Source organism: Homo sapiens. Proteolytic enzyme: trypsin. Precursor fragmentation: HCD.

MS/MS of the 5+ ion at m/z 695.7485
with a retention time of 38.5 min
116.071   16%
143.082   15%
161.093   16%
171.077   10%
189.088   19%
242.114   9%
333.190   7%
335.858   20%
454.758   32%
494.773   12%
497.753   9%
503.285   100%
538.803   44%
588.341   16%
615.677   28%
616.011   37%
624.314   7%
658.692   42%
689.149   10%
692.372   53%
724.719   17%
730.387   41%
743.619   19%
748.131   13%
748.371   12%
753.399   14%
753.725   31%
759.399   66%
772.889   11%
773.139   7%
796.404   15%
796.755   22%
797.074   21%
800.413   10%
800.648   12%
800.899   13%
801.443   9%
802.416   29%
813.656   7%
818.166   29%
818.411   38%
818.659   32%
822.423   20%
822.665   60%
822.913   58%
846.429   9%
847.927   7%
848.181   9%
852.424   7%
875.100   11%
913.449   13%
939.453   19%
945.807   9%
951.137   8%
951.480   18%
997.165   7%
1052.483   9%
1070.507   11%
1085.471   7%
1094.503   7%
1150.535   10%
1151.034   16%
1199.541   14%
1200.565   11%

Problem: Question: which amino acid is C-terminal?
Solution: R, that is, arginine.

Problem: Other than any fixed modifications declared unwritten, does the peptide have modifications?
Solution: Modifications to report: none.

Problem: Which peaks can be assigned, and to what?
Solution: [(161.093, "a2"), (171.077, "b2-H2O"), (189.088, "b2"), (242.114, "b3-H2O"), (335.858, "y10 3+"), (454.758, "y9 2+"), (494.773, "y10-NH3 2+"), (503.285, "y10 2+"), (538.803, "y11 2+"), (588.341, "y12 2+"), (615.677, "y18 3+"), (616.011, "y18 3+ 13C"), (624.314, "b6"), (658.692, "y19 3+"), (692.372, "y20 3+"), (730.387, "y21 3+"), (759.399, "y22 3+"), (801.443, "y16 2+"), (802.416, "y23 3+"), (852.424, "b8"), (875.100, "y25 3+"), (913.449, "y26 3+"), (939.453, "b9"), (951.137, "y27 3+"), (1052.483, "b10-H2O"), (1070.507, "b10"), (1085.471, "b20-NH3 2+"), (1150.535, "b21 2+"), (1151.034, "b21 2+ 13C"), (1199.541, "b11")]

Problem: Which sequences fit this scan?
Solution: STAQVHLDSMESNTESRPESLVAPPAPAGRSPR (prob. 99%)

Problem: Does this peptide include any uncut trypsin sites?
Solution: 1; cleavage was missed after R30.